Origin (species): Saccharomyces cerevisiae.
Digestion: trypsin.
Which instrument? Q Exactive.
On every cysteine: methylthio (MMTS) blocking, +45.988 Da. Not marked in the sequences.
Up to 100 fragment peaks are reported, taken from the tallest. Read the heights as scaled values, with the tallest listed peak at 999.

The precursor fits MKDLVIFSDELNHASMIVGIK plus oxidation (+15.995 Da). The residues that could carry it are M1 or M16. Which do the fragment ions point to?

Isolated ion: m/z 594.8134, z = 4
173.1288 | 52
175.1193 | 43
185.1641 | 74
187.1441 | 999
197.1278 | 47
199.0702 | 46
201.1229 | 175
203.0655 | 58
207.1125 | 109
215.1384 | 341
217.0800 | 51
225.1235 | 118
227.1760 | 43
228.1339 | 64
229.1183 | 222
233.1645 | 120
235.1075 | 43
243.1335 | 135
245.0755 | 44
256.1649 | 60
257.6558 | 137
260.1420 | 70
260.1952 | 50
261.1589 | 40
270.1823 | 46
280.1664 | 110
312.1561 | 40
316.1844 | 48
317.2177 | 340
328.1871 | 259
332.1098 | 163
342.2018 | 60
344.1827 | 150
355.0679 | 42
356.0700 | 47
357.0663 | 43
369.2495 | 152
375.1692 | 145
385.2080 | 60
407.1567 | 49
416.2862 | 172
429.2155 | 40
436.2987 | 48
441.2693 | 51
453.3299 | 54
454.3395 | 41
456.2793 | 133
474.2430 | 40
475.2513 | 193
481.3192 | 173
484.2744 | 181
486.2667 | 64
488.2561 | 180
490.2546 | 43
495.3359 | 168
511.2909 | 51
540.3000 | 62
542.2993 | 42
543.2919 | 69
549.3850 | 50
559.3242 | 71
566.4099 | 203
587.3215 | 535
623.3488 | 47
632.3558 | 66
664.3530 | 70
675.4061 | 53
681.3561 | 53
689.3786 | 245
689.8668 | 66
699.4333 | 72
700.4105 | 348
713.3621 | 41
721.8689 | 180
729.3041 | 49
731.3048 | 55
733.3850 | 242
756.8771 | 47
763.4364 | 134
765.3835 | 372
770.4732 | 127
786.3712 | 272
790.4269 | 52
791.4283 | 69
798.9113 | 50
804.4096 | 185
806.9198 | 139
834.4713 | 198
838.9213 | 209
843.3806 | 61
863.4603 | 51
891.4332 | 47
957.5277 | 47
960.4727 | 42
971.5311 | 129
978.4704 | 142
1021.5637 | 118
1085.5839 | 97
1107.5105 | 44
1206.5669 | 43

The site turns out to be M16: MKDLVIFSDELNHASM(+15.99)IVGIK. Localization to M16 is in line with b5 at 587.3215, b6 at 700.4105 and y14^2 at 765.3835; localization to M1 is not.

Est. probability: 99%
Marked peaks: b2 (260.1420); y2 (260.1952); int. IVG (270.1823); y3 (317.2177); int. DLV (328.1871); int. SDE (332.1098); b3 (375.1692); y4 (416.2862); int. DLVI (441.2693); int. KDLV (456.2793); y9^2 (486.2667); b4 (488.2561); y10-CH4SO^2 (511.2909); y10^2 (543.2919); a5 (559.3242); b5 (587.3215); y12-CH4SO^2 (632.3558); y12^2 (664.3530); y13-CH4SO^2 (689.8668); b6 (700.4105); y13-NH3^2 (713.3621); y13^2 (721.8689); y14-CH4SO^2 (733.3850); y14-NH3^2 (756.8771); y7 (763.4364); y14^2 (765.3835); y8-CH4SO (770.4732); y15-CH4SO^2 (806.9198); y8 (834.4713); y15^2 (838.9213); y9 (971.5311); y10 (1085.5839)